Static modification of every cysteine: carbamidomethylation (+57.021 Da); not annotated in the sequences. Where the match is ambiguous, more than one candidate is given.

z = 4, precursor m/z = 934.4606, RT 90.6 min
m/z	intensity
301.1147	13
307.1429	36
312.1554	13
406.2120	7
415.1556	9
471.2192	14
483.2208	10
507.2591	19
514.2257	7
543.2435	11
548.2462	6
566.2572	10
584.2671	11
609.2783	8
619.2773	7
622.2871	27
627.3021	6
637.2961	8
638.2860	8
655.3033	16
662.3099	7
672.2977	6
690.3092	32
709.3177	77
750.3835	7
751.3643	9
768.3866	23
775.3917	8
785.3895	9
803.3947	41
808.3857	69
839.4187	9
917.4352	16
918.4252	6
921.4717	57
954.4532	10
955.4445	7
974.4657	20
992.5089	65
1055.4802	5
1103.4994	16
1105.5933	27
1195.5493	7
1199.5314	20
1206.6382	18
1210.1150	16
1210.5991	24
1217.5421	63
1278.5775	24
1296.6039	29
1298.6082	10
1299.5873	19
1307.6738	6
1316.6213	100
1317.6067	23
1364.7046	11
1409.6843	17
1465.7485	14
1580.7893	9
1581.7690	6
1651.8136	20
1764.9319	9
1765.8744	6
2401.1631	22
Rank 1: FPSESAAINGENVPVDGNTAIADTGTTLALVSDTVCK - 0.99
Modifications: only the fixed ones | Chemical formula: C158H256N42O60S | Error: +3.8 ppm | Backbone bonds with an ion: 23 of 36 | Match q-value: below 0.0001 | From protein: Peptidase A1 domain-containing protein (SMACR_07843, A0A8S8ZLD4) | Location: 312-348 | Observed mass: 3733.813 Da | Order taken from the database: F1-A6, P14-I21, C36-K37
Ion assignments:
- 307.1429: y2+ +CK
- 406.2120: y3+ +V
- 507.2591: y4+ +T
- 622.2871: y5+ +D
- 709.3177: y6+ +S
- 808.3857: y7+ +V
- 921.4717: y8+ +L
- 992.5089: y9+ +A
- 1105.5933: y10+ +L
- 1206.6382: y11+ +T
- 1307.6738: y12+ +T
- 1364.7046: y13+ +G
- 1465.7485: y14+ +T
- 1580.7893: y15+ +D
- 1651.8136: y16+ +A
- 1210.1150: y24++
- 1409.6843: y28++
- 619.2773: b6+
- 690.3092: b7+ +A
- 803.3947: b8+ +I
- 917.4352: b9+ +N
- 974.4657: b10+ +G
- 1103.4994: b11+ +E
- 1217.5421: b12+ +N
- 1316.6213: b13+ +V
- 672.2977: b7-H2O+
- 785.3895: b8-H2O+
- 1199.5314: b12-H2O+
- 1298.6082: b13-H2O+
- 1299.5873: b13-NH3+
- 662.3099: a7+
- 301.1147: int NGE
- 312.1554: int PVD
- 415.1556: int NGEN
- 483.2208: int PVDGN
- 543.2435: int PSESAA
- 584.2671: int PVDGNT

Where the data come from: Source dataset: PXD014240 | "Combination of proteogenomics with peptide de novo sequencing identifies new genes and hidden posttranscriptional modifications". Sample: Sordaria macrospora. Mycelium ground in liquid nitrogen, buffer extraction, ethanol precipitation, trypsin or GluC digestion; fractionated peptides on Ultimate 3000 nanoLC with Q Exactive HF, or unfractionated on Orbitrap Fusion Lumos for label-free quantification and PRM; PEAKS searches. Recorded for this sample: strain: R19027 (wild type); genotype: wild type; genome: PRJNA391581; material: mycelium; time: 7 days; medium: BMM liquid medium; method: trypsin digestion, pH 8. The enzyme used for digestion was trypsin.